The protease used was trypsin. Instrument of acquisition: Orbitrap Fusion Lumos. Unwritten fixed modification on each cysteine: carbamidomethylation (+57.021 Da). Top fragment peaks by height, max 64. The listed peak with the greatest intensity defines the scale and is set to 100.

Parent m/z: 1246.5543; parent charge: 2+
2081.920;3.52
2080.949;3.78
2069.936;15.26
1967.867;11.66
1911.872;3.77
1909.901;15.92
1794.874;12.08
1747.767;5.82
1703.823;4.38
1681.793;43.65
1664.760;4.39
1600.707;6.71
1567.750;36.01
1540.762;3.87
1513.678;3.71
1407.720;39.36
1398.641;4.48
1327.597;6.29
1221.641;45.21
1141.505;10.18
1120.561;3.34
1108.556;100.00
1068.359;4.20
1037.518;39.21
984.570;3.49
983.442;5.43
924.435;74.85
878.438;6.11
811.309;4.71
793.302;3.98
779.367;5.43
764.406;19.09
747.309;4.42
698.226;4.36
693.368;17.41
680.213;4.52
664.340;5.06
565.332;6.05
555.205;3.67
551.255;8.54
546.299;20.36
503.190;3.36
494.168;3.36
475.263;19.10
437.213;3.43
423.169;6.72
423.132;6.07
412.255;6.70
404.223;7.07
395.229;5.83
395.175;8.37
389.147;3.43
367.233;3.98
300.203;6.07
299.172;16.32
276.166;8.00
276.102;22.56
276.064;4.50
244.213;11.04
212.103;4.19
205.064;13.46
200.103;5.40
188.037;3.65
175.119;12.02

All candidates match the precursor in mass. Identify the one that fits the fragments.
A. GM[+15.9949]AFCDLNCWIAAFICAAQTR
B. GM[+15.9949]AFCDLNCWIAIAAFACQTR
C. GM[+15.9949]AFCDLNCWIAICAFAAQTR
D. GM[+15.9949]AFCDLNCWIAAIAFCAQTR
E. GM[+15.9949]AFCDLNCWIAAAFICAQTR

The peptide is GM[+15.9949]AFCDLNCWIAICAFAAQTR (C).

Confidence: 0.99
Ions assigned:
- y1, 175.119
- AQ internal, 200.103
- b2, 205.064
- b3-CH4SO, 212.103
- CD internal, 276.064
- b3, 276.102
- y2, 276.166
- CDL internal, 389.147
- a4, 395.175
- y3, 404.223
- FCD internal, 423.132
- b4, 423.169
- y4, 475.263
- AFCD internal, 494.168
- CDLN internal, 503.190
- y5, 546.299
- b6-H2O, 680.213
- y6, 693.368
- b6, 698.226
- b7-CH4SO, 747.309
- y7, 764.406
- b7-H2O, 793.302
- b7, 811.309
- y8, 924.435
- y9, 1037.518
- b9-NH3, 1068.359
- y10, 1108.556
- y11, 1221.641
- y12, 1407.720
- y13, 1567.750
- y14-NH3, 1664.760
- y14, 1681.793
- y15, 1794.874
- y16, 1909.901
- y17, 2069.936